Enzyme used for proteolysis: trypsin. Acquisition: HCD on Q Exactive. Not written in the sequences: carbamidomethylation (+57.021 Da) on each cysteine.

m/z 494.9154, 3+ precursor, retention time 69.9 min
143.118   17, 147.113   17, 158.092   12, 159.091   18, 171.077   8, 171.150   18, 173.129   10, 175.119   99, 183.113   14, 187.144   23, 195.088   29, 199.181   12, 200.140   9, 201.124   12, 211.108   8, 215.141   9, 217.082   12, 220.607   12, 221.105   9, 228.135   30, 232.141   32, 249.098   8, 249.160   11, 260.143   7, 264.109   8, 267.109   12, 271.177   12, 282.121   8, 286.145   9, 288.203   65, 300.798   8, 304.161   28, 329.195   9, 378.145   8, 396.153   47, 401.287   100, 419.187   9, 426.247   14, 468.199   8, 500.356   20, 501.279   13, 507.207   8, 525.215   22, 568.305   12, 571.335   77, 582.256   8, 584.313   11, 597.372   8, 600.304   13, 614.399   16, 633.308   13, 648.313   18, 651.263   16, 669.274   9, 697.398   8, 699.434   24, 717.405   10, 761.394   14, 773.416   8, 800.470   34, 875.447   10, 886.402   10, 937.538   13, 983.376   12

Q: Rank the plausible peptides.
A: MKYDESDNVLIR (99%)

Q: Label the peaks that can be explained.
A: y3 401.287 | y1 175.119 | y2 288.203 | y4 500.356 | y5 614.399 | y1-NH3 158.092 | y2-NH3 271.177 | b8 983.376 | y5-NH3 597.372 | b2 260.143

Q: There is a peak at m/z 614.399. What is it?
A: At m/z 614.399 the ion is y5, which denotes the last 5 residues (NVLIR), charge 1+.

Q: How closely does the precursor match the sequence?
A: +4.0 ppm, based on a calculated m/z of 494.9134.

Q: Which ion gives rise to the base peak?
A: The peak at m/z 401.287 is y3: the last 3 residues (LIR), charge 1+.